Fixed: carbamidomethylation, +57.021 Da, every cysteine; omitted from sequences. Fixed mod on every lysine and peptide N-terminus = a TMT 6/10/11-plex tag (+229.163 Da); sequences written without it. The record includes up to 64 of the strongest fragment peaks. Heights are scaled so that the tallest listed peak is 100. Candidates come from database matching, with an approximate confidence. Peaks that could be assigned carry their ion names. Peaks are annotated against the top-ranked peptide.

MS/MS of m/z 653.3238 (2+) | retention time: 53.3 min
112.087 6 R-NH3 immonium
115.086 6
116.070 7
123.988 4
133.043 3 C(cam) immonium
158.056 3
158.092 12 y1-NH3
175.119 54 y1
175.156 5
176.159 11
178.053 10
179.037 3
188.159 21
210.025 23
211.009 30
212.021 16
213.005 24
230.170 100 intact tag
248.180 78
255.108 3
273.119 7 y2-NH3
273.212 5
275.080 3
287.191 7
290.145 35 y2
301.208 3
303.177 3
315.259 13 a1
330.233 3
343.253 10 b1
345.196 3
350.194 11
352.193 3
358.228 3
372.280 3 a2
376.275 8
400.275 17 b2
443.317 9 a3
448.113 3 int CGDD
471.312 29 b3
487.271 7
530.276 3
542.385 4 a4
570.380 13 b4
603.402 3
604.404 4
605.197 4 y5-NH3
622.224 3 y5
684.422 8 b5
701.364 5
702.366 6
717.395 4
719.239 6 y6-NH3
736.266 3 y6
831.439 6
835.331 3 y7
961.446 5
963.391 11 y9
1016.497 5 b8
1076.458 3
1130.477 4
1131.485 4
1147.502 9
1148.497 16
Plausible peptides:
* IGAVNCGDDR (0.99)
Error: -1.2 ppm
Matched intensity: 49%
Measured neutral mass: 1304.633 Da

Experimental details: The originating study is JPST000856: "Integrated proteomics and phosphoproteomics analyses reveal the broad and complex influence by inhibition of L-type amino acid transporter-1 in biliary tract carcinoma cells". Organism(s): Homo sapiens. Sample conditions: strain: KKU-213; material: biliary tract cancer cells; extract: whole proteome. The proteins underwent trypsin digestion. Data were collected on Q Exactive.